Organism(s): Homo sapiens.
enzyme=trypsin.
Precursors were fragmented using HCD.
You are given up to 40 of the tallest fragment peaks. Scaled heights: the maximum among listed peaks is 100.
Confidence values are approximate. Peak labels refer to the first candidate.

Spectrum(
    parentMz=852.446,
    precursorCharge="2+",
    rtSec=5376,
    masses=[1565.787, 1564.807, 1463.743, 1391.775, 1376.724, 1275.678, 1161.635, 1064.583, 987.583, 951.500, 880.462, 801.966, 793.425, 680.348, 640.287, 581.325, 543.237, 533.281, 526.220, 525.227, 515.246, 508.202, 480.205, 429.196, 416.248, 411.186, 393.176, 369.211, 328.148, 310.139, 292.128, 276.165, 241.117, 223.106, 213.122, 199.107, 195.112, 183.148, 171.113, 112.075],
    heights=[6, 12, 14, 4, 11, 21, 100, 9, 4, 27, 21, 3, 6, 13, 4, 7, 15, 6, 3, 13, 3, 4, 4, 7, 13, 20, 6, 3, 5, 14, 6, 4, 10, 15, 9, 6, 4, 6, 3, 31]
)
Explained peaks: y2 = 276.165, y4 = 533.281, y5 = 680.348, y6 = 793.425, y7 = 880.462, y8 = 951.500, y9 = 1064.583, y10 = 1161.635, y10++ = 581.325, y11 = 1275.678, y12 = 1376.724, y13 = 1463.743, y14 = 1564.807, b2 = 241.117, b3 = 328.148, b4 = 429.196, b5 = 543.237, b6 = 640.287, b2-H2O = 223.106, b3-H2O = 310.139, b4-H2O = 411.186, b5-H2O = 525.227, a1 = 112.075, a2 = 213.122, a5 = 515.246, internal-PIAS = 369.211
Candidate peptides: {"(ac)-PTSTNPIASIFAWTR": "99%"}
Mods: acetylation on the N-terminus | Formula: C78H118N20O23 | Calculated monoisotopic mass: 1702.8679 Da | Intensity explained: 85% | Bonds covered: 12 of 14 | Neutral mass: 1702.877 Da | Order not shown by the fragments: A12-W13, T14-R15